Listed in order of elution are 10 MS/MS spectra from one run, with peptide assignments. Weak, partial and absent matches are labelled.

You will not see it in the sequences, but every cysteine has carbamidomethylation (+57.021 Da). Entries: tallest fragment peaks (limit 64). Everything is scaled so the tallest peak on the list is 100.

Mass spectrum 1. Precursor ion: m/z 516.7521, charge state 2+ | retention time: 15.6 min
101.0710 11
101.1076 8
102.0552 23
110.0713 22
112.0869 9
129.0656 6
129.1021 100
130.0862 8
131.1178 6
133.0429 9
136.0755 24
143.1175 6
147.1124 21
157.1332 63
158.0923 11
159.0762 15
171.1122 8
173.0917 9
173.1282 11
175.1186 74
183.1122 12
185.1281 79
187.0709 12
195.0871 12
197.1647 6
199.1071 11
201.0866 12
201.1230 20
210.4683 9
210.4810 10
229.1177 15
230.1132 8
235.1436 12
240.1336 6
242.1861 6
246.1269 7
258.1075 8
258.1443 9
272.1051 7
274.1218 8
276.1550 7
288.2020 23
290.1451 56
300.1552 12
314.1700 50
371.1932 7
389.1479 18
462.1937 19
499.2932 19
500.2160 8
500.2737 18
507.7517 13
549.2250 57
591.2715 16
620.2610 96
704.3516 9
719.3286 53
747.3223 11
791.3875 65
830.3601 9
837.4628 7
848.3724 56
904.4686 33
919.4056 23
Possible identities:
* IAEQDETAR: 0.85
Molecular formula: C41H69N13O18
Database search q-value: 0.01
Precursor neutral mass: 1031.490 Da
Ions assigned: 175.12 y1 +R, 591.27 y5, 719.33 y6 +Q, 848.37 y7 +E, 919.41 y8 +A, 185.13 b2 +IA, 314.17 b3 +E, 158.09 y1-NH3, 230.11 y4-NH3^2+, 830.36 y7-H2O, 157.13 a2, 101.07 immonium Q, 102.06 immonium E, 112.09 immonium R-NH3

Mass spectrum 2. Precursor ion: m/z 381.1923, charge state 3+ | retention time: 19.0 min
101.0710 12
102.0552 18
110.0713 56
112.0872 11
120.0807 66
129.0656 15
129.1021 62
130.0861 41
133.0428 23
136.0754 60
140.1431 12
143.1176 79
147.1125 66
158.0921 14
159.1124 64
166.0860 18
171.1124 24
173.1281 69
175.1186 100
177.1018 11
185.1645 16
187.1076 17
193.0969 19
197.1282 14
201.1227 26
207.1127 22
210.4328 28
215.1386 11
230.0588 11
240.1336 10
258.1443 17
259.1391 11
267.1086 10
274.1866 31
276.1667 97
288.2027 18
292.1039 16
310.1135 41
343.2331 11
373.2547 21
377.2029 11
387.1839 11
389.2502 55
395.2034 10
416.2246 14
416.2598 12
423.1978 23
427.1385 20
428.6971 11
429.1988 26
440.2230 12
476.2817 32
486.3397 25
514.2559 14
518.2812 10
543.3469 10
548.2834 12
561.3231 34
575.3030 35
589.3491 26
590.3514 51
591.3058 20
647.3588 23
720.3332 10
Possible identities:
* GDHLQDSLTR: 0.98
Molecular formula: C46H76N16O18
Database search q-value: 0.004
Precursor neutral mass: 1140.555 Da
Ions assigned: 175.12 y1 +R, 276.17 y2 +T, 389.25 y3 +L, 476.28 y4 +S, 591.31 y5 +D, 310.11 b3 +GDH, 423.20 b4 +L, 158.09 y1-NH3, 259.14 y2-NH3, 292.10 b3-H2O, 395.20 a4, 101.07 immonium Q, 110.07 immonium H, 112.09 immonium R-NH3

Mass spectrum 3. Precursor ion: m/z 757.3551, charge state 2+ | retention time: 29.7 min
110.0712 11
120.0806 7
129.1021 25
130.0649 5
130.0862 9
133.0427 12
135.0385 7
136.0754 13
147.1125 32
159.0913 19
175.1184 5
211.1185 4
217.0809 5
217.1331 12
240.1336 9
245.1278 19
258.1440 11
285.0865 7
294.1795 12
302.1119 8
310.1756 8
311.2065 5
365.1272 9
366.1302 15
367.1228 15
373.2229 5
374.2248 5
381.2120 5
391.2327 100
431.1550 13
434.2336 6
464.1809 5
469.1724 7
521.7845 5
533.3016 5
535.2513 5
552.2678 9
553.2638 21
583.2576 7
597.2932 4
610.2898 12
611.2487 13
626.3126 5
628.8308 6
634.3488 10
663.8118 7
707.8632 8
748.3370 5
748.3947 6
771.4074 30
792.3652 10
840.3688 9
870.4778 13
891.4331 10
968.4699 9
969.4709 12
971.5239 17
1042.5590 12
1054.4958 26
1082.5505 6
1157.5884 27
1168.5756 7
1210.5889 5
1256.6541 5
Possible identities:
* TDSGVYVCTATSPR: 0.90
Molecular formula: C62H100N18O24S
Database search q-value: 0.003
Precursor neutral mass: 1512.696 Da
Ions assigned: 175.12 y1 +R, 792.37 y7, 891.43 y8 +V, 1054.50 y9 +Y, 1210.59 y11 +GV, 217.08 b2 +TD, 748.34 prec-H2O^2+, 133.04 immonium C(cam), 136.08 immonium Y

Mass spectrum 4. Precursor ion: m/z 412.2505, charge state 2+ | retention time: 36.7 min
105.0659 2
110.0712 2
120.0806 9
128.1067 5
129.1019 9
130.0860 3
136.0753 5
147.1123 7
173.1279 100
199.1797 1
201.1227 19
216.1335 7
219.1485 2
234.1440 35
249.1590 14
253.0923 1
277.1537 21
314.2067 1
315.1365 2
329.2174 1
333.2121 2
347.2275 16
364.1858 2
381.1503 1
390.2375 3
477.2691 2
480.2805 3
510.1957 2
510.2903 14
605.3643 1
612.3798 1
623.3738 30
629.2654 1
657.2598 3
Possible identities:
* SILYISK: 0.90
Molecular formula: C39H66N8O11
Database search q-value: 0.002
Precursor neutral mass: 822.486 Da
Ions assigned: 147.11 y1 +K, 234.14 y2 +S, 347.23 y3 +I, 510.29 y4 +Y, 623.37 y5 +L, 201.12 b2 +SI, 314.21 b3 +L, 477.27 b4 +Y, 129.10 y1-H2O, 130.09 y1-NH3, 216.13 y2-H2O, 329.22 y3-H2O, 605.36 y5-H2O, 173.13 a2, 249.16 int. LY-CO, 277.15 int. LY, 364.19 int. YIS, 390.24 int. ILY, 136.08 immonium Y

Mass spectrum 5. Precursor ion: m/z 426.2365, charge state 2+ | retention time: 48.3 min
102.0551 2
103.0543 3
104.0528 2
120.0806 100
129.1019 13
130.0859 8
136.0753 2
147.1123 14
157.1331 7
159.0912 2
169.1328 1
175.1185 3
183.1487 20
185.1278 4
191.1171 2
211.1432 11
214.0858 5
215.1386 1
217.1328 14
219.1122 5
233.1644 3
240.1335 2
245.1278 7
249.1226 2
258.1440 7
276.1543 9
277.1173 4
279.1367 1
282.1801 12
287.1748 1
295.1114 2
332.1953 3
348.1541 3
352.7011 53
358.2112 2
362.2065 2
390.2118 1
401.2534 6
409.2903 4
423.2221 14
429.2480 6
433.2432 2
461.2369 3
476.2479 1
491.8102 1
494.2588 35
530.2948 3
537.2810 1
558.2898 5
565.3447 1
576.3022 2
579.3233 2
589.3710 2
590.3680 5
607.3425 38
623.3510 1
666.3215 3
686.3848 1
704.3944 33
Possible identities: unknown
Precursor neutral mass: 850.458 Da

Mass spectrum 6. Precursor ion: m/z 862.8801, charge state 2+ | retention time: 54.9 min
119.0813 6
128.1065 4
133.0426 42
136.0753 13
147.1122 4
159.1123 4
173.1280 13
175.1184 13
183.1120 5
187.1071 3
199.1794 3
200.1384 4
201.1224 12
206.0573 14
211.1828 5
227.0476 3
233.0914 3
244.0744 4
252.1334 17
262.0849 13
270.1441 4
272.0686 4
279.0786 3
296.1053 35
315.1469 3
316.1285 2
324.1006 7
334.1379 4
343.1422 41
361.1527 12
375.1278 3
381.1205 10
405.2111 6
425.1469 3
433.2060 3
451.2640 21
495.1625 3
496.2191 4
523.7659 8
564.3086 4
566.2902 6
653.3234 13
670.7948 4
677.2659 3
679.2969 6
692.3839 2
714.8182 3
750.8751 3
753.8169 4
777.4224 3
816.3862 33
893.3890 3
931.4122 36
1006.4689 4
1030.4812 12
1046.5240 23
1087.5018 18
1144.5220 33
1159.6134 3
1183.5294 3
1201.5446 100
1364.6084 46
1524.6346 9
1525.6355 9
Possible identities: no peptide assigned
Precursor neutral mass: 1723.746 Da

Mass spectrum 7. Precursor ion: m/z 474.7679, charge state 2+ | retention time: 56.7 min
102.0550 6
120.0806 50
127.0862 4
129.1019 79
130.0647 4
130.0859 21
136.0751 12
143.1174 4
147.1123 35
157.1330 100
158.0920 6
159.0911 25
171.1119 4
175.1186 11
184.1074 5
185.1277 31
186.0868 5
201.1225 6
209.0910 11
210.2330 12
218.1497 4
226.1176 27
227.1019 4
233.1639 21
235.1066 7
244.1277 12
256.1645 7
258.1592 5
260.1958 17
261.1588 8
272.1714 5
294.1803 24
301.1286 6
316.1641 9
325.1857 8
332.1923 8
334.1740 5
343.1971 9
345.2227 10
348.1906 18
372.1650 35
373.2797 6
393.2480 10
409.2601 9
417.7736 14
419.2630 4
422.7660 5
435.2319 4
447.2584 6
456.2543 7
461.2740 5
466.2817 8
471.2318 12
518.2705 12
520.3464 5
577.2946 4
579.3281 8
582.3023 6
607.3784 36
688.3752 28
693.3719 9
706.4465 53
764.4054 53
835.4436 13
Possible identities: not identified
Precursor neutral mass: 947.521 Da

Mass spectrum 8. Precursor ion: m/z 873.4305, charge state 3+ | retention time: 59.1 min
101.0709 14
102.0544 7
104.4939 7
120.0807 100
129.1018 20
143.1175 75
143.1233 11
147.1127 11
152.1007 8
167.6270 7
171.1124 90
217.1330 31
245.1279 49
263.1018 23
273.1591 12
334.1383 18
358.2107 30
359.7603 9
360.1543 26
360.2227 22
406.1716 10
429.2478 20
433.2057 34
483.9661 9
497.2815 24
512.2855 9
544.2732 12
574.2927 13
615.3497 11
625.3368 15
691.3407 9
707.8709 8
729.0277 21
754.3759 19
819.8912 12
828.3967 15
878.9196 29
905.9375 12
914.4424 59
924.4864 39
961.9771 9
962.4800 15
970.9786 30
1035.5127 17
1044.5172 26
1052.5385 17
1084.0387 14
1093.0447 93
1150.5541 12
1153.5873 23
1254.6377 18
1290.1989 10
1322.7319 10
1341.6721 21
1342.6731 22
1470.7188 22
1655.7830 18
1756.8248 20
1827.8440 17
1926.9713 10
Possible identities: unknown
Precursor neutral mass: 2617.270 Da

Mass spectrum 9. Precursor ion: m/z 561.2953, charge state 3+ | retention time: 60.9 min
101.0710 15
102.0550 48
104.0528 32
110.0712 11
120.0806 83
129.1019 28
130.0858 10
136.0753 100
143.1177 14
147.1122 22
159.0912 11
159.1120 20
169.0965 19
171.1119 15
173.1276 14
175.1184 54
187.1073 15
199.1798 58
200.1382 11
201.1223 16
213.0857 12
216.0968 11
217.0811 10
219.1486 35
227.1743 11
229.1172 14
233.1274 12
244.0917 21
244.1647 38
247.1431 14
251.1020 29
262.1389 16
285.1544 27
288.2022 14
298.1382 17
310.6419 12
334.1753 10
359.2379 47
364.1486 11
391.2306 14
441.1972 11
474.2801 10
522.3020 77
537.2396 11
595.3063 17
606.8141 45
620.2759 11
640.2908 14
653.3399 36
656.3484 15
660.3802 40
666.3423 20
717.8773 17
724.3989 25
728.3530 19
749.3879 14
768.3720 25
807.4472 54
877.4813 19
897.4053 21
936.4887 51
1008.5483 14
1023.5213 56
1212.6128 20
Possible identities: unidentified
Precursor neutral mass: 1680.864 Da

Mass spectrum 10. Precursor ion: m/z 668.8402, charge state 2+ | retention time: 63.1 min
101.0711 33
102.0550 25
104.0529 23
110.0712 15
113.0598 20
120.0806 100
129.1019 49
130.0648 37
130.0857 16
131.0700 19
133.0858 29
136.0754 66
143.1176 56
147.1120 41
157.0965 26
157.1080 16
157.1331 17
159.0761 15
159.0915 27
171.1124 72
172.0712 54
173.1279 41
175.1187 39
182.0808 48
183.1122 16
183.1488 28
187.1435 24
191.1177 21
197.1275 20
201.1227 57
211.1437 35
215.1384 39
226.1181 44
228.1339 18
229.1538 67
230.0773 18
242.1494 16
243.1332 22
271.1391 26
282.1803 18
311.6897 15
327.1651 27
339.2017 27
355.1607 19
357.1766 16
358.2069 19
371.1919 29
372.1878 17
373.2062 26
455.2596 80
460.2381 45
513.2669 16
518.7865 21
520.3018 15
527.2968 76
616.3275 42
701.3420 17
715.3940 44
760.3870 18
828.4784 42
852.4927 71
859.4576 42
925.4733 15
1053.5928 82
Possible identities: no peptide assigned
Precursor neutral mass: 1335.666 Da
Seems to contain ions of: GLLPQLVGVSPEK (2+, m/z 668.89): 147.11 y1, 171.11 b2, 373.21 y3, 460.24 y4, 616.33 y6, 715.39 y7, 828.48 y8, 1053.59 y10

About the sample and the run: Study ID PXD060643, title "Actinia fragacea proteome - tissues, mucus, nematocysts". The sample was obtained from Actinia fragacea. Sample details: material: nematocysts; extract: SDT buffer protein extract, trypsin digest. Digestion of the proteins employed trypsin. The mass spectrometer used for acquisition was Q Exactive HF.